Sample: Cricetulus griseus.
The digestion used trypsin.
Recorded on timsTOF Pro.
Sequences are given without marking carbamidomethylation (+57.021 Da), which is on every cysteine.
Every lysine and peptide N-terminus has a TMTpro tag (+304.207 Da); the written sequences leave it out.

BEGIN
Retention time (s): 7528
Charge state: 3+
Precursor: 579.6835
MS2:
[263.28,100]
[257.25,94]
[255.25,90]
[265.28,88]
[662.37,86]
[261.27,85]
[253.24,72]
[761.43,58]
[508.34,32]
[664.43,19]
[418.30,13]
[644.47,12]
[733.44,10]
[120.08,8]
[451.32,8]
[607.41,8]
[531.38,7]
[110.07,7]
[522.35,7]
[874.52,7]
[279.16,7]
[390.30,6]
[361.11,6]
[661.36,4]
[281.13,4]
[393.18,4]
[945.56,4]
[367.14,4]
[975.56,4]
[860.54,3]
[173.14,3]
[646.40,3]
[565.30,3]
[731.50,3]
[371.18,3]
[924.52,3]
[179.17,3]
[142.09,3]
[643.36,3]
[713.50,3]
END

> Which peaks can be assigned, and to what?
mz,ion
390.30,a1
418.30,b1
451.32,y1
508.34,y2
607.41,y3
662.37,b3
664.43,y4
733.44,a4
761.43,b4
874.52,b5
945.56,b6

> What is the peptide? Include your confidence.
IEDVIAQGVGK
Certainty: 0.99
Competing matches: none close

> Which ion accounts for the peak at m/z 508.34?
Ion: y2. m/z: 508.34. Corresponds to the last 2 residues (GK), charge 1+.